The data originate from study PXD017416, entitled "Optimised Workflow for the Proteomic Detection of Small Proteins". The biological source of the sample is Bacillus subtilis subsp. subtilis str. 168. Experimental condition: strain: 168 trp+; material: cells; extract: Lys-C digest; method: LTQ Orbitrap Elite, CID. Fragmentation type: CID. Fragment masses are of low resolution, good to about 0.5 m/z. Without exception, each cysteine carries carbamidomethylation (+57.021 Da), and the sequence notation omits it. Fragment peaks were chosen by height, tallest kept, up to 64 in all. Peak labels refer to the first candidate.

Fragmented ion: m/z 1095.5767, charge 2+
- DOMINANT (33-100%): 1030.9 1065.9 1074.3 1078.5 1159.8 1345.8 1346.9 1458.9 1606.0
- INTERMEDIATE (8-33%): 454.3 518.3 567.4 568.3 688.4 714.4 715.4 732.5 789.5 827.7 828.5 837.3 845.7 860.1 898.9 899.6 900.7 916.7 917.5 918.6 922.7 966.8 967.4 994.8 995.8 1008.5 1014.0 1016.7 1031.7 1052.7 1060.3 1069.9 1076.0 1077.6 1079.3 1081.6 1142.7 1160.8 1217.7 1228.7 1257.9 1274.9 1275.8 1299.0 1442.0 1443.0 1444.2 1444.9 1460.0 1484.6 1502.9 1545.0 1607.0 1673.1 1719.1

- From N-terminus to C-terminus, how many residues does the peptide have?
  Number of residues: 20.

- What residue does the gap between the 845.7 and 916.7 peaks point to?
  The gap comes to 71.0. The residue that fits is alanine (A), residue mass 71.0.

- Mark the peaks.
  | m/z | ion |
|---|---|
| 518.3 | y5 |
| 688.4 | y7 +GL |
| 789.5 | y8 +T |
| 917.5 | y9 +Q |
| 1030.9 | y10 +I |
| 1159.8 | y11 +E |
| 1274.9 | y12 +D |
| 1345.8 | y13 +A |
| 1458.9 | y14 +I |
| 1606.0 | y15 +F |
| 1719.1 | y16 +L |
| 860.1 | y16++ |
| 966.8 | y18++ +NV |
| 732.5 | b6 |
| 845.7 | b7 +I |
| 916.7 | b8 +A |
| 1502.9 | b13 |
| 1673.1 | b15 +GL |
| 1442.0 | y14-NH3 |
| 454.3 | b4-H2O |
| 567.4 | b5-H2O |
| 714.4 | b6-H2O |
| 715.4 | b6-NH3 |
| 827.7 | b7-H2O |
| 828.5 | b7-NH3 |
| 899.6 | b8-NH3 or y9-H2O |
| 900.7 | y9-NH3 or y17-H2O++ |
| 1142.7 | b10-H2O or y11-NH3 |
| 918.6 | y9 iso1 |
| 1275.8 | y12 iso1 |
| 1346.9 | y13 iso1 |
| 1443.0 | y14-NH3 iso1 |
| 1460.0 | y14 iso1 |
| 1607.0 | y15 iso1 |

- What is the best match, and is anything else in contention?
  EENVLFIADEIQTGLGRTGK [near certain, 99%]

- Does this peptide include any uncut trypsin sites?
  Yes, 1; the enzyme did not cut after R17.

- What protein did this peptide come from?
  Ornithine aminotransferase (rocD, P38021), residues 221 to 240.